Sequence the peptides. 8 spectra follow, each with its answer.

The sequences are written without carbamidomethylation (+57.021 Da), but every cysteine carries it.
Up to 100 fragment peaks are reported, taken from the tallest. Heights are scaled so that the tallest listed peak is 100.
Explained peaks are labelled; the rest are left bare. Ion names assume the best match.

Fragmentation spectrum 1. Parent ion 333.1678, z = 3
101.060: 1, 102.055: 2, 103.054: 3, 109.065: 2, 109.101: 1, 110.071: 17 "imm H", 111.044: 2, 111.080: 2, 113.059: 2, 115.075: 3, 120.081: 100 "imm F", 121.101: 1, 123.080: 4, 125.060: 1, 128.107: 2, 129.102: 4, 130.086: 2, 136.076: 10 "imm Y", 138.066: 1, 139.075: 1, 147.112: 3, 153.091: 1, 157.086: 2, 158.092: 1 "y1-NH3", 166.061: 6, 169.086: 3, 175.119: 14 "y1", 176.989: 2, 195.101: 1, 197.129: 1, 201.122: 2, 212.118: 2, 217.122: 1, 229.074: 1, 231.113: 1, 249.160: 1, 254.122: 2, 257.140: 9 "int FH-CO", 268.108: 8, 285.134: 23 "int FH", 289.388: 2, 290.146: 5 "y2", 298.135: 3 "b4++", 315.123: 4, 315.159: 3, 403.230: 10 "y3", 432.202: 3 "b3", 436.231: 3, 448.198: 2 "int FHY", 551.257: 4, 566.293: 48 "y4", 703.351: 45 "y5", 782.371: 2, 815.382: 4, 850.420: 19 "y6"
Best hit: FFHYLDR (high, 99%)
Monoisotopic mass: 996.4818 Da
Backbone bonds with an ion: 6 of 6

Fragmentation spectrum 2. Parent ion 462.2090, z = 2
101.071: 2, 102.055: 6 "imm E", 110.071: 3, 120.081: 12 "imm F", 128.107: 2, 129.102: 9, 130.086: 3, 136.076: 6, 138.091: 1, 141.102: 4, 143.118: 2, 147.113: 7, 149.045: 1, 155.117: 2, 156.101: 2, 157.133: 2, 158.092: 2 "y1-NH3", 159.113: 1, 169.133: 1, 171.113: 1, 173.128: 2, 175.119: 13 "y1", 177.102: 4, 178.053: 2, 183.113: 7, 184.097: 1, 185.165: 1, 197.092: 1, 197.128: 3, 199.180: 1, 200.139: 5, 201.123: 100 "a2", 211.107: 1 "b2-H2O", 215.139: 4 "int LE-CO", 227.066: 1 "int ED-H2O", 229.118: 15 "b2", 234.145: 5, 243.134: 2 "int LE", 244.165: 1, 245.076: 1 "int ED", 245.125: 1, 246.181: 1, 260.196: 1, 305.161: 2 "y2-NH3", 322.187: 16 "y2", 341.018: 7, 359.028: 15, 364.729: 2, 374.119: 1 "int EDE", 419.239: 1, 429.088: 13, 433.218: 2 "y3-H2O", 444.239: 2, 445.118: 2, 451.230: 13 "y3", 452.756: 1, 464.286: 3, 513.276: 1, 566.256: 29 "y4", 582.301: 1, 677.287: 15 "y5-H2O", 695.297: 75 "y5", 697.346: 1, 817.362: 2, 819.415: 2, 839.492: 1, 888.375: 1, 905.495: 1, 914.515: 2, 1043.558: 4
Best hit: DLEDEFR (high, 99%)
Monoisotopic mass: 922.4032 Da
Backbone bonds with an ion: 5 of 6

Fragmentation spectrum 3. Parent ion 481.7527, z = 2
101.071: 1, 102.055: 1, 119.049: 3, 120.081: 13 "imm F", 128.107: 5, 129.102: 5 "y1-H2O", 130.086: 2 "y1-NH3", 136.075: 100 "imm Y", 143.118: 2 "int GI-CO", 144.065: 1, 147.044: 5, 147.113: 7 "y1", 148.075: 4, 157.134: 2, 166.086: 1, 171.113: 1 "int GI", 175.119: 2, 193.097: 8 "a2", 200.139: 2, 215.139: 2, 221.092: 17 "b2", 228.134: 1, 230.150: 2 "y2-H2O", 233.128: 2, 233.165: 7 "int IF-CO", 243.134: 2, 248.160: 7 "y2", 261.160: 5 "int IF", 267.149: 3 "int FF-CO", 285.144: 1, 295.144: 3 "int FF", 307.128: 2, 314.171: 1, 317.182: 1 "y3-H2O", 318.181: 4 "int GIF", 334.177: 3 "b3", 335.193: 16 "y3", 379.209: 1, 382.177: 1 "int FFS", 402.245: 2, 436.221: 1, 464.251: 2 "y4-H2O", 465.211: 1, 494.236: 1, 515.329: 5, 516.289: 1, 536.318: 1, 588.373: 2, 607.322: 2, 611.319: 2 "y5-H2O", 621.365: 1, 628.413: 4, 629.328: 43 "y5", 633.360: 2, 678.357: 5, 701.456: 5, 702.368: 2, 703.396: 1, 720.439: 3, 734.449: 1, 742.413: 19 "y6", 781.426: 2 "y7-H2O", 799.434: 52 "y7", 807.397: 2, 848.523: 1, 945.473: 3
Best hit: YGIFFSTK (high, 99%)
Monoisotopic mass: 961.4909 Da
Backbone bonds with an ion: 6 of 7

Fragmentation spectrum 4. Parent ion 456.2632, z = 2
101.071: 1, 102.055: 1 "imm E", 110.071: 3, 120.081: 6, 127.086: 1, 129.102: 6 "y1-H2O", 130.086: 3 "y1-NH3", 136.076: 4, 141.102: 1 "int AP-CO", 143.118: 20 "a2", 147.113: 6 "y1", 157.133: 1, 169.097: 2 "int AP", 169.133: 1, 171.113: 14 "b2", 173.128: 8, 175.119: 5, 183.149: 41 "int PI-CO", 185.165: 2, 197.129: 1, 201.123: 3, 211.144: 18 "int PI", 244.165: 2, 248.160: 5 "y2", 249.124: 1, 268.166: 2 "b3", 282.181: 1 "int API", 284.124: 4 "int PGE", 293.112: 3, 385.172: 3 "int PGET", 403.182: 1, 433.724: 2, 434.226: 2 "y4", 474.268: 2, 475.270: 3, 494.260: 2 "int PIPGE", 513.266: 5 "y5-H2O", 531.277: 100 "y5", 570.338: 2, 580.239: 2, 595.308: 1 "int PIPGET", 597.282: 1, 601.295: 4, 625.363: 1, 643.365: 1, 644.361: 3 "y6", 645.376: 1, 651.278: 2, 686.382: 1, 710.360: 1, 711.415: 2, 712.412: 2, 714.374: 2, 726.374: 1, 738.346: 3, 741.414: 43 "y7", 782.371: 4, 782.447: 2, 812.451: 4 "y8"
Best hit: VAPIPGETK (high, 99%)
Monoisotopic mass: 910.5124 Da
Backbone bonds with an ion: 7 of 8

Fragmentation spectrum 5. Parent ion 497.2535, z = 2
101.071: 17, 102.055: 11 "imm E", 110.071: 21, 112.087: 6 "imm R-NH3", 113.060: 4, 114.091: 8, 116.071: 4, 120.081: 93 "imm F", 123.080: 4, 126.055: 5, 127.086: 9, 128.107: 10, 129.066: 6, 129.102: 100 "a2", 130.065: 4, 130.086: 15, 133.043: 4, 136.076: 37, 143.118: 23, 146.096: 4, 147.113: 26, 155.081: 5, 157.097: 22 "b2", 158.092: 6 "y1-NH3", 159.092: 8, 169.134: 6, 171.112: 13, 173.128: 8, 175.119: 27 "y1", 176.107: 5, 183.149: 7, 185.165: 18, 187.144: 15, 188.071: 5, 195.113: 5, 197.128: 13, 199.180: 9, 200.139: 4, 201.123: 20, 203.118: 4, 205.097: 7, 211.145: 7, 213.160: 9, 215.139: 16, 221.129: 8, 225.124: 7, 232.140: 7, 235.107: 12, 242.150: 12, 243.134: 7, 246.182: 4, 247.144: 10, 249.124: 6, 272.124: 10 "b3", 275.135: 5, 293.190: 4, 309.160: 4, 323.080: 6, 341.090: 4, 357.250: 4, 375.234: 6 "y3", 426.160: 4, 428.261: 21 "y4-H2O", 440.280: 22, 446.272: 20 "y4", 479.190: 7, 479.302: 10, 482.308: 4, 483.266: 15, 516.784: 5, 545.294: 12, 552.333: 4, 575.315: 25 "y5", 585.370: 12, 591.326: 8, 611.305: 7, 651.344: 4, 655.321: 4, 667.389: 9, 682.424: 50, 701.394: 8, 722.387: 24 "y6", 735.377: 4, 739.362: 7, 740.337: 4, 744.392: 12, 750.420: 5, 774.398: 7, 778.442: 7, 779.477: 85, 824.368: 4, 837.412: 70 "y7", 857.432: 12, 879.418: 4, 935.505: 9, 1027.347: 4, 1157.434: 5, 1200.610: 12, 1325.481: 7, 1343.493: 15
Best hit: GVDFEALSR (high, 99%)
Monoisotopic mass: 992.4927 Da
Backbone bonds with an ion: 6 of 8
Source protein: Uncharacterized protein LOC104246514 (LOC104246514, A0A1U7Y932)
Position in protein: 65-73

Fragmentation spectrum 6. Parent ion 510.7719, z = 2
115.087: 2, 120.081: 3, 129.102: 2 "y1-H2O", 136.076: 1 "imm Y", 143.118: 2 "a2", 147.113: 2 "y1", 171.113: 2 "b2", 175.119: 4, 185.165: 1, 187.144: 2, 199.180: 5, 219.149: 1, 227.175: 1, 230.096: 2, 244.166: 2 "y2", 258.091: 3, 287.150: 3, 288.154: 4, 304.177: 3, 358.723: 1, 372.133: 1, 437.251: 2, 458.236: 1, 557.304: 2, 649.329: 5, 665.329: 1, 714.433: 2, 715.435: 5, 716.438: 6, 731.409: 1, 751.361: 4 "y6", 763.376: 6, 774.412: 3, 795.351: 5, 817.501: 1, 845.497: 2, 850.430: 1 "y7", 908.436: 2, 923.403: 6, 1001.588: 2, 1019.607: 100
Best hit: GLVSEYQPK (fairly high, 90%)
Monoisotopic mass: 1019.5288 Da
Backbone bonds with an ion: 4 of 8

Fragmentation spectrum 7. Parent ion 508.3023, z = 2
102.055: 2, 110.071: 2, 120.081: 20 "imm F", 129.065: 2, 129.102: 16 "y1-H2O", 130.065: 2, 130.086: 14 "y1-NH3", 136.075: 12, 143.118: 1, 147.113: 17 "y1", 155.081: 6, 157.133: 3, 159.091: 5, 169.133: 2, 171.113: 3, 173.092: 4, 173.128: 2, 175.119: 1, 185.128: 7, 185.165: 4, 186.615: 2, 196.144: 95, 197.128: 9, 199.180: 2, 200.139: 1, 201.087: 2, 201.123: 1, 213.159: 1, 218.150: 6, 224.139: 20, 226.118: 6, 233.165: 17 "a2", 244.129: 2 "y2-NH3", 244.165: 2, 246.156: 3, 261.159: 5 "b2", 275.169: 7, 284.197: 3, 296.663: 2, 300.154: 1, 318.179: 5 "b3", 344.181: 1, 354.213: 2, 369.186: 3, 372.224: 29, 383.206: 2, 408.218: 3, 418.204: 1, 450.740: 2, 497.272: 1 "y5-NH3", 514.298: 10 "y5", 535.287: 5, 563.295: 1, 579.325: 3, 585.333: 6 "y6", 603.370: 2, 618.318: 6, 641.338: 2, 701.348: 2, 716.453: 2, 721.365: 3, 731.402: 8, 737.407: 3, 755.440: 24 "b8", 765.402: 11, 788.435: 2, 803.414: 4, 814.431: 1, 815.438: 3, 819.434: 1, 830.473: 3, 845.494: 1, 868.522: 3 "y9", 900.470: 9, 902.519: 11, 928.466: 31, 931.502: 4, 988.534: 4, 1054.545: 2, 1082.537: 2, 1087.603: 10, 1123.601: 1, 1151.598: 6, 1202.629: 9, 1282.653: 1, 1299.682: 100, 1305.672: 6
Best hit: FLGLAPVGNK (high, 99%)
Monoisotopic mass: 1014.5862 Da
Backbone bonds with an ion: 7 of 9

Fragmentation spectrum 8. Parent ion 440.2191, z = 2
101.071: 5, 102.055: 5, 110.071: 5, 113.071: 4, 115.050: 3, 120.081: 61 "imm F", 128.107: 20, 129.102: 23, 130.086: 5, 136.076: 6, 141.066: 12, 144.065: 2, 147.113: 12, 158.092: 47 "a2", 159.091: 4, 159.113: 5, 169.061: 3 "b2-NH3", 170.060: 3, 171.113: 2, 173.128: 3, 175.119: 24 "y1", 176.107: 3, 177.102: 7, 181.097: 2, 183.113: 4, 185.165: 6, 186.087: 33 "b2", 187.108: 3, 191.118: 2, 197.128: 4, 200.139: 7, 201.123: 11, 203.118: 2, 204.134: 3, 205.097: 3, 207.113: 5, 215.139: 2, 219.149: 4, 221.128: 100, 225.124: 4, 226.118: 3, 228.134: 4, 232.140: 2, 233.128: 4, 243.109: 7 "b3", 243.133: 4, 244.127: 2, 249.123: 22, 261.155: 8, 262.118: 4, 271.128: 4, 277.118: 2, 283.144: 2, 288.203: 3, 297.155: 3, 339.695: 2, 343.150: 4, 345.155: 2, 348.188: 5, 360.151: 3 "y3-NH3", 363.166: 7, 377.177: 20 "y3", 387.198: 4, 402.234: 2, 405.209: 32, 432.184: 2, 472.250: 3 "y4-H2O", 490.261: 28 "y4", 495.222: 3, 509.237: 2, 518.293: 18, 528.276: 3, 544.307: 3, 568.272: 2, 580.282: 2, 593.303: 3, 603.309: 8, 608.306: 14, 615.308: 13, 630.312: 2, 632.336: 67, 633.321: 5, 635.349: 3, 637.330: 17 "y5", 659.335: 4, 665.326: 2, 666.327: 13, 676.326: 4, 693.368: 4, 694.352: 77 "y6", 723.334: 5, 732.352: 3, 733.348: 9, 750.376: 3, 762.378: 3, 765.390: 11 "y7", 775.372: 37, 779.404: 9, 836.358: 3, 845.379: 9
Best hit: NAGFISDR (high, 99%)
Monoisotopic mass: 878.4246 Da
Backbone bonds with an ion: 6 of 7

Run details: Organism: Nicotiana benthamiana. The proteins underwent trypsin digestion. These are deconvoluted peaks, so an ion of higher charge, the precursor included, can appear at its 1+ m/z.